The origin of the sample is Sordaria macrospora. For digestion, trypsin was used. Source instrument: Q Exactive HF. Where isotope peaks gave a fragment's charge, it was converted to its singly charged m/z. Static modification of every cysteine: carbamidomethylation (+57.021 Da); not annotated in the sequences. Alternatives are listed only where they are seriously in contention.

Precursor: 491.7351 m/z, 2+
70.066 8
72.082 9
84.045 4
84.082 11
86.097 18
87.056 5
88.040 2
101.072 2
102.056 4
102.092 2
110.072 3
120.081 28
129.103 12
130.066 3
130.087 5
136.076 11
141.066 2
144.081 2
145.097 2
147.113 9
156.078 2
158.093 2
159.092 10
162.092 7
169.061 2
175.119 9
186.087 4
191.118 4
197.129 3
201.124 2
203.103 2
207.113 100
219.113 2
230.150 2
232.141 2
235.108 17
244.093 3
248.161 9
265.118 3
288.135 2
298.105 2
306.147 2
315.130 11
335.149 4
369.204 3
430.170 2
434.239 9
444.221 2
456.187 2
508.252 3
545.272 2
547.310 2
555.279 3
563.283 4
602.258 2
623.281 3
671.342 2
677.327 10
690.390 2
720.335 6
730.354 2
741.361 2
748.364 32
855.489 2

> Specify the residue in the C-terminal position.
Lysine (K)

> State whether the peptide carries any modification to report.
No modifications to list.

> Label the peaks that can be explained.
a2 (207.113), y6 (748.364), imm F (120.081), b2 (235.108), y1-18 (129.103), imm K-17 (84.082), internal-ANE (315.130), imm W (159.092), y5 (677.327), y1 (147.113), y2 (248.161), y3 (434.239), imm N (87.056), y1-17 (130.087), y4 (563.283), imm E (102.056), imm E-18 (84.045), internal-FA-28 (191.118), internal-AN (186.087), internal-NE (244.093), b3-18 (288.135), y2-18 (230.150), internal-AN-28 (158.093), y6-18 (730.354), y4-18 (545.272), internal-FA (219.113), internal-NEW (430.170), b3 (306.147)

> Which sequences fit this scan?
SFANEWTK [0.99]